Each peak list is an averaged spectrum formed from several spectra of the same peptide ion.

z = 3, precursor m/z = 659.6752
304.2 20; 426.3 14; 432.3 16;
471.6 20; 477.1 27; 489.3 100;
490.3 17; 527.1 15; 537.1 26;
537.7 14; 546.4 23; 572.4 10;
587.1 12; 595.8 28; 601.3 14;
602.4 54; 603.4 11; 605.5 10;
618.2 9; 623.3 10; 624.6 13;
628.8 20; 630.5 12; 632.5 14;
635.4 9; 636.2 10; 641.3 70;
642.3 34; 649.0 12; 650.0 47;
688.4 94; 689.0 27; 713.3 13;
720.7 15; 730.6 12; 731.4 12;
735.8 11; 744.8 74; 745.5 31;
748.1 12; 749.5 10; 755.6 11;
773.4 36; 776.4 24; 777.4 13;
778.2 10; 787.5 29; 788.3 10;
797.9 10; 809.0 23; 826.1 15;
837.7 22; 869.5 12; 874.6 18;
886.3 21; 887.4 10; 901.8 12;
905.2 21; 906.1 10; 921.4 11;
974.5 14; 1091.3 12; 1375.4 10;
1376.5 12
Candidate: FC[Carbamidomethyl]LELLESVVNAIGQER
ID confidence: 99%
Competing matches: n/a
Molecular formula: C86H141N23O28S
Theoretical neutral mass: 1976.0037 Da
Matched intensity: 48%
Cleavages seen: 8 of 16
From protein: Putative NADPH dehydrogenase C5H10.10 (SPAC5H10.10, Q09671)
Residues: 229-245
Protein's organism: Schizosaccharomyces pombe
What each peak is:
m/z 304.2: y2
m/z 432.3: y3
m/z 489.3: y4
m/z 602.4: y5
m/z 787.5: y7
m/z 537.1: y10++
m/z 601.3: y11++
m/z 776.4: b6
m/z 546.4: b9++
m/z 595.8: b10++
m/z 688.4: b12++
m/z 744.8: b13++
m/z 773.4: b14++
m/z 837.7: b15++
m/z 869.5: y8-NH3
m/z 649.0: y12-H2O++
m/z 974.5: b8-H2O
m/z 635.4: a5
m/z 490.3: y4 M+1
m/z 603.4: y5 M+1
m/z 777.4: b6 M+1

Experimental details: Sample organism: Schizosaccharomyces pombe. Ions fragmented via CID. The fragment scans are low resolution (about ±0.5 m/z).